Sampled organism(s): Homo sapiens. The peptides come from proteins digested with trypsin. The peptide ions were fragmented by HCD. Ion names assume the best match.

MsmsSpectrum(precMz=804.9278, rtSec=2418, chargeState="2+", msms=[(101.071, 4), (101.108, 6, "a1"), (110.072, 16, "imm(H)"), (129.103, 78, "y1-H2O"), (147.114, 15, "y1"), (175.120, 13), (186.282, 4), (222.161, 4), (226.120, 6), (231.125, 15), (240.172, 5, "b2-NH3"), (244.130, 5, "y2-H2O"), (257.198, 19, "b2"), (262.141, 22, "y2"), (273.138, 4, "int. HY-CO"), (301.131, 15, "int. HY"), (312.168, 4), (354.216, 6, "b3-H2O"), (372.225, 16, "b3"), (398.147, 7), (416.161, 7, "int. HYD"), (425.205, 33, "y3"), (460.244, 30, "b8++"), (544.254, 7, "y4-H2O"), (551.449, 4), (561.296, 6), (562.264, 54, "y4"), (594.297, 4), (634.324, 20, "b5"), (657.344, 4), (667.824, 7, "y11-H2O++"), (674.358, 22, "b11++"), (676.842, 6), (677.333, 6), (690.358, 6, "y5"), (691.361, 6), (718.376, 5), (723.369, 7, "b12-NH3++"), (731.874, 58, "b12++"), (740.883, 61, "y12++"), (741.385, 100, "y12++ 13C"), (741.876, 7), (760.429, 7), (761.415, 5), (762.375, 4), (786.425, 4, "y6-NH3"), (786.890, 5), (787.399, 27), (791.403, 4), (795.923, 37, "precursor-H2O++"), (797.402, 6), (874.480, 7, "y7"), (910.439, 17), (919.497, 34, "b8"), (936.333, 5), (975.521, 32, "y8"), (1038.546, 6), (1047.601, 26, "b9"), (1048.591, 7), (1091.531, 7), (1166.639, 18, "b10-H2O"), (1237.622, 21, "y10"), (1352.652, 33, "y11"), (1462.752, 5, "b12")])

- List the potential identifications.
  KKDFDTALKHYDK
Confidence: 99%

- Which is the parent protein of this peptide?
  Stress-induced-phosphoprotein 1 (STIP1, P31948), residues 238 to 250.

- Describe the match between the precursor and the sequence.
  The expected m/z is 804.9227, making the error +6.4 ppm.

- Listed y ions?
  y1, y2, y3, y4, y5, y7, y8, y10, y11 and y12.

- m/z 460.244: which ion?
  That's b8++ at m/z 460.244, in other words the first 8 residues (KKDFDTAL), charge 2+.